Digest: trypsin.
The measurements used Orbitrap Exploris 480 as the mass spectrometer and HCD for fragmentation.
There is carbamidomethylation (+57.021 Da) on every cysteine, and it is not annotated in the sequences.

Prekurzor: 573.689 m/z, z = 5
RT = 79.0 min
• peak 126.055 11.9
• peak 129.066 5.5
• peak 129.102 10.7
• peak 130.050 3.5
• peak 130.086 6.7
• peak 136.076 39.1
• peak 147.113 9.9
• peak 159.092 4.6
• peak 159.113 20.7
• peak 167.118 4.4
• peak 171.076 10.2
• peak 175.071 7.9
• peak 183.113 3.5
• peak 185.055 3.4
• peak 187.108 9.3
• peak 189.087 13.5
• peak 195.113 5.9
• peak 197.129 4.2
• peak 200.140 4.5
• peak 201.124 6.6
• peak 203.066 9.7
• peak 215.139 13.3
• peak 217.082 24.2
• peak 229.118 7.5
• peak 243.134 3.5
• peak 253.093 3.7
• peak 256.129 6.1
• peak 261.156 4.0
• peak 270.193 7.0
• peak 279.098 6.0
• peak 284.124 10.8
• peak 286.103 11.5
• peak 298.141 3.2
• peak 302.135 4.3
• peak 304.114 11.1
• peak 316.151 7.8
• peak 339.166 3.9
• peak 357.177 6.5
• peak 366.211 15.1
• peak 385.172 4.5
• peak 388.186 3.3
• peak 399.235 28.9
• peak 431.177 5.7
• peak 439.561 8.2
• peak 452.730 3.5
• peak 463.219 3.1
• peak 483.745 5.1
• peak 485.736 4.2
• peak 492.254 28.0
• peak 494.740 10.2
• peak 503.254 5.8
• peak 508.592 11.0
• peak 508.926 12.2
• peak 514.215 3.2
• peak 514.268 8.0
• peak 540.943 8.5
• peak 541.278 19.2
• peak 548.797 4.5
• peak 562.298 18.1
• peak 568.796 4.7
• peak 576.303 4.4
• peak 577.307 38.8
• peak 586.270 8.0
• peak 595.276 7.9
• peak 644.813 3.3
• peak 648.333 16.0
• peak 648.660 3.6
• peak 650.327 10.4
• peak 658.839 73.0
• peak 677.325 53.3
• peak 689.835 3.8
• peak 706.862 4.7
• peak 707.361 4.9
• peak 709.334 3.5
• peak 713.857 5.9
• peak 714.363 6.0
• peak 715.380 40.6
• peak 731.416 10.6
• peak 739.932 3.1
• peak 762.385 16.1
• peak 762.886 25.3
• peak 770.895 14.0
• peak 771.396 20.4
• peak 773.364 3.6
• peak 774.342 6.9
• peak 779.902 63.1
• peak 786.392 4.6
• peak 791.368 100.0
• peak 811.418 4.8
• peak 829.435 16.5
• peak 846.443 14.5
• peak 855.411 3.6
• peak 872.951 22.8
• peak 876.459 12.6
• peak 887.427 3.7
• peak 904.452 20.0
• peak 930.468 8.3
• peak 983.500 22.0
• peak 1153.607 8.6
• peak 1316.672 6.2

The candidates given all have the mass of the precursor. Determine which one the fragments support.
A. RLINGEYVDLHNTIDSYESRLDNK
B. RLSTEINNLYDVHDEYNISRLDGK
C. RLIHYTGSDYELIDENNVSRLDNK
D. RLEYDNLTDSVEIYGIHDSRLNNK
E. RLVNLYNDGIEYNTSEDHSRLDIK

Answer: D
Matched b and y ions by option: 4 for A, 2 for B, 3 for C, 27 for D and 2 for E.

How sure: 99%
Interpreted peaks:
m/z 129.102: y1-H2O
m/z 130.086: y1-NH3
m/z 136.076: immonium Y
m/z 147.113: y1
m/z 159.113: internal-SV-CO
m/z 175.071: internal-DS-CO
m/z 185.055: internal-DS-H2O
m/z 187.108: internal-SV
m/z 189.087: internal-TD-CO
m/z 197.129: internal-LT-H2O
m/z 201.124: internal-VE-CO
m/z 203.066: internal-DS
m/z 215.139: internal-LT
m/z 217.082: internal-TD
m/z 229.118: internal-VE
m/z 243.134: internal-LE
m/z 253.093: internal-HD
m/z 261.156: y2
m/z 270.193: b2
m/z 279.098: internal-YD
m/z 284.124: internal-DSV-H2O
m/z 286.103: internal-TDS-H2O
m/z 298.141: internal-SVE-H2O
m/z 302.135: internal-DSV
m/z 304.114: internal-TDS
m/z 316.151: internal-SVE
m/z 339.166: b5^2
m/z 366.211: y6^2
m/z 399.235: b3
m/z 431.177: internal-DSVE
m/z 439.561: y11^3
m/z 452.730: b7^2
m/z 463.219: internal-EIYG
m/z 483.745: y8-NH3^2
m/z 492.254: y8^2
m/z 494.740: b8-NH3^2
m/z 503.254: b8^2
m/z 548.797: y9^2
m/z 562.298: b4
m/z 568.796: y10-NH3^2
m/z 577.307: y10^2
m/z 595.276: b10-H2O^2
m/z 644.813: b11-H2O^2
m/z 650.327: y11-NH3^2
m/z 658.839: y11^2
m/z 677.325: b5
m/z 706.862: y12-NH3^2
m/z 707.361: y12-NH3^2 13C
m/z 709.334: b12-H2O^2
m/z 715.380: y12^2
m/z 731.416: y6
m/z 770.895: y13-H2O^2
m/z 771.396: y13-NH3^2
m/z 773.364: b6-H2O
m/z 774.342: b6-NH3
m/z 779.902: y13^2
m/z 791.368: b6
m/z 829.435: y14^2
m/z 846.443: y7
m/z 872.951: y15^2
m/z 876.459: a7
m/z 887.427: b7-NH3
m/z 904.452: b7
m/z 930.468: y16^2
m/z 983.500: y8
m/z 1153.607: y10
m/z 1316.672: y11